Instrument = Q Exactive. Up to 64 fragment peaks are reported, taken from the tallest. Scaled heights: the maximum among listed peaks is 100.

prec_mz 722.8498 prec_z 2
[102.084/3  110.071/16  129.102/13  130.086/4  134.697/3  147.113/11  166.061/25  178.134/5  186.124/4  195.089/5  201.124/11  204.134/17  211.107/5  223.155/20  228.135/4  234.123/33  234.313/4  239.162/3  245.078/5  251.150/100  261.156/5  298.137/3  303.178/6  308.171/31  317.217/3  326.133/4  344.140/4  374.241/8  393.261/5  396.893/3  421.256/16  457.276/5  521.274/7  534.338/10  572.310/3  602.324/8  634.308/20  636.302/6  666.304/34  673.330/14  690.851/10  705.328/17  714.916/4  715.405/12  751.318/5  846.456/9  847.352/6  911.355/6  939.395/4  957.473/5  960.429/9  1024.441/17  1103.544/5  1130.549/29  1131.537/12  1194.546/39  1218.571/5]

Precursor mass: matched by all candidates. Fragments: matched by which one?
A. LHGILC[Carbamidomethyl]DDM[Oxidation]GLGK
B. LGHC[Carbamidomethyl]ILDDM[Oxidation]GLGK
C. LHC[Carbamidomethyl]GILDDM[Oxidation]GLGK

A

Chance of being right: 0.99
What each peak is:
m/z 110.071: immonium H
m/z 129.102: y1-H2O
m/z 130.086: y1-NH3
m/z 147.113: y1
m/z 186.124: y2-H2O
m/z 195.089: HG internal
m/z 204.134: y2
m/z 223.155: a2
m/z 228.135: GLG internal
m/z 251.150: b2
m/z 308.171: b3
m/z 317.217: y3
m/z 374.241: y4
m/z 393.261: a4
m/z 421.256: b4
m/z 457.276: y5-CH4SO
m/z 521.274: y5
m/z 534.338: b5
m/z 572.310: y6-CH4SO
m/z 634.308: y12-CH4SO^2
m/z 636.302: y6
m/z 666.304: y12^2
m/z 690.851: parent-CH4SO^2
m/z 847.352: y8-CH4SO
m/z 911.355: y8
m/z 1024.441: y9
m/z 1130.549: y11-CH4SO
m/z 1131.537: y11-CH4SO 13C
m/z 1194.546: y11